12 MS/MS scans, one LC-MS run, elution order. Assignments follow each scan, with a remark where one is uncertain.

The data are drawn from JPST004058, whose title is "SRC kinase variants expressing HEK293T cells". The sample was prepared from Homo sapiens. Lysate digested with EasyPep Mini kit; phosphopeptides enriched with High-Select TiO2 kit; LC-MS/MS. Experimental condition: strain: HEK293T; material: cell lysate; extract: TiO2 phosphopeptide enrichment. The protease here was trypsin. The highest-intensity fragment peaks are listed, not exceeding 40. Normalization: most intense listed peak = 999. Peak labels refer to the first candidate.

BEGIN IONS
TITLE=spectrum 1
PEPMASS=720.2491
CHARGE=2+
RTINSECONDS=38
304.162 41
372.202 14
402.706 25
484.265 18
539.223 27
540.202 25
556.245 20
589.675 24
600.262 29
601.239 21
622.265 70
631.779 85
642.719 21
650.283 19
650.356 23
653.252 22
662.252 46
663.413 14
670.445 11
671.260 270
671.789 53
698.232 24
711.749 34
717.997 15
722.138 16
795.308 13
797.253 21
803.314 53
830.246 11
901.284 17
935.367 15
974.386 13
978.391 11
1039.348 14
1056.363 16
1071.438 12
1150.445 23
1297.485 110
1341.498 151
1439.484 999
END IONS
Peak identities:
y2 +ER 304.162
y6 830.246
y7 +A 901.284
b3 +RNT 372.202
y7-H3PO4 803.314
precursor-H3PO4^2 671.260
precursor 1439.484
First choice: RNTS(ph)AS(ph)DEDER
Chance of being right: 85%
Close rivals: -
Modifications: phosphorylation on S4 and phosphorylation on S6; Precursor mass error: +5.1 ppm; Share of listed intensity explained: 57%; Taxon: Homo sapiens; Stretches of unproven order: R1-T3, S6-D9, E10-R11

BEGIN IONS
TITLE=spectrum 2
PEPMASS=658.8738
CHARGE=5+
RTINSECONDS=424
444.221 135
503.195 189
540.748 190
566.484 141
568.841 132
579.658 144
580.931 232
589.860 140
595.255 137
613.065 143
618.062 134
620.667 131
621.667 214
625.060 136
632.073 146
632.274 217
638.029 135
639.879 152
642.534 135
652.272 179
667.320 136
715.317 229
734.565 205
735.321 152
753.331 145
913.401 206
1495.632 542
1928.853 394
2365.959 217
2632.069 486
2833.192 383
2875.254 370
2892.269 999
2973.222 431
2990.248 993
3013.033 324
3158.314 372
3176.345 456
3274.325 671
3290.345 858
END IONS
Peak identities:
y11^2 503.195
y28 2365.959
y36 2990.248
y36^2 1495.632
b35 2973.222
y6-H3PO4 444.221
y9-H3PO4 753.331
y16-H3PO4^2 632.274
y36-H3PO4 2892.269
y38-NH3 3158.314
b22-NH3^2 913.401
b35-H3PO4 2875.254
precursor 3290.345
First choice: DGQGTAGGHGSGGGQRPGGGHGSGGGQGPGDGHGS(ph)GGGK
Chance of being right: 60%
Close rivals: -

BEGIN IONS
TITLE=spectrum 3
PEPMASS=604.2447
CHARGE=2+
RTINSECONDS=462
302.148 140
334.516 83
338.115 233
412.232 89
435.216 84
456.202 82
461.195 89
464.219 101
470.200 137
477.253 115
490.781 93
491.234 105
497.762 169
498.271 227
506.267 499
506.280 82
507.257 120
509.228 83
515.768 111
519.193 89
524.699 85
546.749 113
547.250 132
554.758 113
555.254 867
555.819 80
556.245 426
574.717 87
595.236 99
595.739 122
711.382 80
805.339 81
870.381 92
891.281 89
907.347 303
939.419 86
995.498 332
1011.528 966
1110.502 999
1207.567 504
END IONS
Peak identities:
y7 870.381
y8^2 +S(ph) 519.193
b3 +AVS(ph) 338.115
y8-H3PO4^2 470.200
precursor-H3PO4^2 555.254
precursor-H2O^2 595.236
precursor-NH3^2 595.739
First choice: AVS(ph)PSSS(ph)EKR
Chance of being right: 25%
Close rivals: AVS(ph)PSS(ph)SEKR (confidence 15%); AVS(ph)PS(ph)SSEKR (confidence 15%)
The peaks do not settle the modification site.

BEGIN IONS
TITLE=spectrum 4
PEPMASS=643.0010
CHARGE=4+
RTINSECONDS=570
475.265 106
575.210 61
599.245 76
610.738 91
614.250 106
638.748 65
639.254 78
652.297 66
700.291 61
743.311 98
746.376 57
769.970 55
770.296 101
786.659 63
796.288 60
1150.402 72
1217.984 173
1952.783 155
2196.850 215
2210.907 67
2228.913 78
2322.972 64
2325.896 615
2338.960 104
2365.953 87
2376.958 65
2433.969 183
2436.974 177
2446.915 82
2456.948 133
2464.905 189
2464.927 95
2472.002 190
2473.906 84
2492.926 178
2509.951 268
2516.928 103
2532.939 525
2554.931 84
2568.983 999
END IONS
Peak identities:
y4 475.265
y7 +EAA 746.376
y11^2 652.297
y17 1952.783
y19 +DE 2196.850
y20 +E 2325.896
precursor-NH3^4 638.748
precursor 2568.983
First choice: NEEDEGHSNSS(ph)PRHS(ph)EAATAQR
Chance of being right: 45%
Close rivals: NEEDEGHS(ph)NSSPRHS(ph)EAATAQR (confidence 15%); NEEDEGHSNS(ph)SPRHS(ph)EAATAQR (confidence 10%); NEEDEGHS(ph)NSS(ph)PRHSEAATAQR (confidence 5%)
The peaks do not settle the modification site.

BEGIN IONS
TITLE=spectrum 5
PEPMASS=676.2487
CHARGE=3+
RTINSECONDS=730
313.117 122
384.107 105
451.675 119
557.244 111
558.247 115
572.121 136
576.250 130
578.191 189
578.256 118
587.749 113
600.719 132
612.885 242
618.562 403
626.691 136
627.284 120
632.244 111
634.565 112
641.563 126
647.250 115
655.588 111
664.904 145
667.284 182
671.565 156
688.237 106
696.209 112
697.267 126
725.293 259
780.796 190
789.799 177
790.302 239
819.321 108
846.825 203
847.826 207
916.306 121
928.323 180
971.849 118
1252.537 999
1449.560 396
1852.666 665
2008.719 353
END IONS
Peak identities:
y10^2 632.244
y12 +GE 1449.560
y13^2 +E 789.799
y14^2 +N 846.825
y15 +C(cam) 1852.666
b5 578.191
y13-H2O^2 780.796
y13^2+i 790.302
First choice: SSC(cam)NEGESSSTSY(ph)MHQR
Chance of being right: 85%
Close rivals: -
Modifications: carbamidomethylation on C3 and phosphorylation on Y13; Precursor mass error: +2.4 ppm; Share of listed intensity explained: 27%; Taxon: Homo sapiens; Stretches of unproven order: G6-E7, S8-R17

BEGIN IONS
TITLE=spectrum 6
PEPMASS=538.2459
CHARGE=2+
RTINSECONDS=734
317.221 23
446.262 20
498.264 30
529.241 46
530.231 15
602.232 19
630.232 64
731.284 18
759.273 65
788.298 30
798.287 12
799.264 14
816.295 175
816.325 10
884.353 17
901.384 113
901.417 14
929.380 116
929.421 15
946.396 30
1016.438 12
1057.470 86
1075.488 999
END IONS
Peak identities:
y3 +GLK 317.221
y4 +E 446.262
b4 630.232
b5 +E 759.273
b6 +G 816.295
b7 +L 929.380
b6-H2O 798.287
b6-NH3 799.264
a4 602.232
a6 788.298
a7 901.384
precursor-H2O^2 529.241
precursor 1075.488
First choice: RTY(ph)EEGLK
Chance of being right: 98%
Close rivals: -
Modifications: phosphorylation on Y3; Precursor mass error: +2.4 ppm; Share of listed intensity explained: 87%; Taxon: Homo sapiens; Stretches of unproven order: R1-E4

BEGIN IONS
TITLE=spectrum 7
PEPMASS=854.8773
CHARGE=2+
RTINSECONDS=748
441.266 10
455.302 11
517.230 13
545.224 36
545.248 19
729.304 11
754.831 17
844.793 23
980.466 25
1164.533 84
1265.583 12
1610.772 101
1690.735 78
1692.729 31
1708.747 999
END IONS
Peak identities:
y10 1164.533
y11 +T 1265.583
y14^2 +DGA 754.831
b6 545.224
b8 +PS 729.304
y4-H3PO4 455.302
a6 517.230
precursor 1708.747
First choice: AEDGATPSPSNET(ph)PKK
Chance of being right: 75%
Close rivals: AEDGATPSPS(ph)NETPKK (confidence 10%)
The peaks do not settle the modification site.
Taxon: Homo sapiens

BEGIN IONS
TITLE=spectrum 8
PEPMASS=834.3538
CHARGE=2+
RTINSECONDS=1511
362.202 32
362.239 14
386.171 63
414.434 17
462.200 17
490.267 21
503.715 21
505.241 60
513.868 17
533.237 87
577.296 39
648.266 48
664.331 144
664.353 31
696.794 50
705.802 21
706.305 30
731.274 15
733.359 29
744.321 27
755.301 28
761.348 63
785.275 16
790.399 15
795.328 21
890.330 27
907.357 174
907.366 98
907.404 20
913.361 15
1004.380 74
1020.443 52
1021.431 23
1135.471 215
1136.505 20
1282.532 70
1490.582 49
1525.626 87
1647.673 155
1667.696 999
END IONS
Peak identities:
y3 +QSK 362.202
y4 +Q 490.267
y5 +S 577.296
y6 +S 664.331
y7 +Y(ph) 907.357
y8 +I 1020.443
y9 +D 1135.471
y10 +F 1282.532
y11^2 +Q 705.802
y12 +D 1525.626
b4 386.171
b5 +F 533.237
b6 +D 648.266
b7 +I 761.348
b8 +Y(ph) 1004.380
y7-NH3 890.330
y11-H2O^2 696.794
b7-NH3 744.321
a5 505.241
a7 733.359
precursor 1667.696
int ADQF 462.200
y11^2+i 706.305
First choice: AADQFDIY(ph)SSQQSK
Chance of being right: 99%
Close rivals: -
Modifications: phosphorylation on Y8; Precursor mass error: +3.3 ppm; Share of listed intensity explained: 81%; Taxon: Homo sapiens; Stretches of unproven order: Q12-K14

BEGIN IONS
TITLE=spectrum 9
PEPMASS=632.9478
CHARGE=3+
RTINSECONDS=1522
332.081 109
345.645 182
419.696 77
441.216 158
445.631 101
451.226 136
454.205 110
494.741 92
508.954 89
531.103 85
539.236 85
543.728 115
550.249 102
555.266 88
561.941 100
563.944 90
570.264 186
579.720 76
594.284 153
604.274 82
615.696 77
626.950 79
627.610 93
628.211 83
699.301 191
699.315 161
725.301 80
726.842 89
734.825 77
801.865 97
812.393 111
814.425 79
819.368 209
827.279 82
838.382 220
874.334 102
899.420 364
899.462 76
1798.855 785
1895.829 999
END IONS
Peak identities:
y3 +EHR 441.216
y4 +E 570.264
y5 +E 699.301
y6 +I 812.393
y7 +S 899.420
b6 725.301
b7 +L 838.382
b7^2 419.696
precursor-H2O^3 626.950
First choice: RLS(ph)NSSLC(cam)SIEEEHR
Chance of being right: 45%
Close rivals: RLSNS(ph)SLC(cam)SIEEEHR (confidence 35%); RLSNSS(ph)LC(cam)SIEEEHR (confidence 15%)
The peaks do not settle the modification site.
Taxon: Homo sapiens

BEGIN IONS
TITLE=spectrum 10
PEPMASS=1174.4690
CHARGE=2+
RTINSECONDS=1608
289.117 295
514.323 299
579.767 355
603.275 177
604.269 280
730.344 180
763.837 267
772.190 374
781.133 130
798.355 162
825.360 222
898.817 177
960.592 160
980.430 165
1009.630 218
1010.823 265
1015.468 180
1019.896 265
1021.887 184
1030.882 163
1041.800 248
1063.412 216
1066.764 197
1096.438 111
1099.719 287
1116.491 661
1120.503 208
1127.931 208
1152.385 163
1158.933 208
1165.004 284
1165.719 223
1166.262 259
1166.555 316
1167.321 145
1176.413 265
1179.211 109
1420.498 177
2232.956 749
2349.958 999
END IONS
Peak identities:
y6 730.344
y9 +PTS 1015.468
y12 +S(ph)GT(ph) 1420.498
y18^2 1030.882
b6 603.275
y18-H2O^2 1021.887
First choice: SLSNSNPDIS(ph)GT(ph)PTSPDDEVR
Chance of being right: 50%
Close rivals: SLSNSNPDISGT(ph)PTS(ph)PDDEVR (confidence 30%)
The peaks do not settle the modification site.

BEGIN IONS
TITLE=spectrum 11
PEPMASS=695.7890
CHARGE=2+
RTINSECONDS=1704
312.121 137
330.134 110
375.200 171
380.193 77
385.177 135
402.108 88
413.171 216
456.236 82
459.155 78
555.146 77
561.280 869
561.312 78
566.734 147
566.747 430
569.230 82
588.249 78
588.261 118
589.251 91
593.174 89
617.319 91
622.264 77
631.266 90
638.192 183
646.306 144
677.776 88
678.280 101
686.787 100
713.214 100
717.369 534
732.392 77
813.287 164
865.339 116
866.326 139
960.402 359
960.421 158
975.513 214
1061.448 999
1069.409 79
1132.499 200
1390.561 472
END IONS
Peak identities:
y3 +AER 375.200
y4 +W 561.280
y6 +GV 717.369
y7 +Y(ph) 960.402
y8 +T 1061.448
y9^2 +A 566.747
y10^2 +E 631.266
b3 +EEA 330.134
y10-H2O^2 622.264
b3-H2O 312.121
b4-H2O 413.171
b6-H2O 713.214
b9-H2O 1069.409
precursor-H2O^2 686.787
int TY(ph)G 402.108
First choice: EEATY(ph)GVWAER
Chance of being right: 99%
Close rivals: -
Modifications: phosphorylation on Y5; Precursor mass error: +2.3 ppm; Share of listed intensity explained: 57%; Taxon: Homo sapiens; Stretches of unproven order: G6-V7, A9-R11

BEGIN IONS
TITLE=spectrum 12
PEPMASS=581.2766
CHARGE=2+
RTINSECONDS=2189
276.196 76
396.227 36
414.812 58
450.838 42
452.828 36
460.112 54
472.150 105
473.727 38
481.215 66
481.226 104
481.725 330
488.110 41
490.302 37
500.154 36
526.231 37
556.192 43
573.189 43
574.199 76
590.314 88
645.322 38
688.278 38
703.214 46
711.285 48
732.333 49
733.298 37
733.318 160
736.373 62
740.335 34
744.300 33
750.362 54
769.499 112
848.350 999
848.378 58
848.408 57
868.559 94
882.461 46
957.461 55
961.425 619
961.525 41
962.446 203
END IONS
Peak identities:
y5 733.318
y6 +D 848.350
y7 +I 961.425
y7^2 481.215
int DY(ph)T 460.112
int IDY(ph) 472.150
First choice: SIIDY(ph)TLEK
Chance of being right: 85%
Close rivals: SIIDYT(ph)LEK (confidence 5%)
The peaks do not settle the modification site.
Modifications: phosphorylation on Y5; Precursor mass error: +1.7 ppm; Share of listed intensity explained: 47%; Taxon: Homo sapiens; Stretches of unproven order: S1-I2, Y5-K9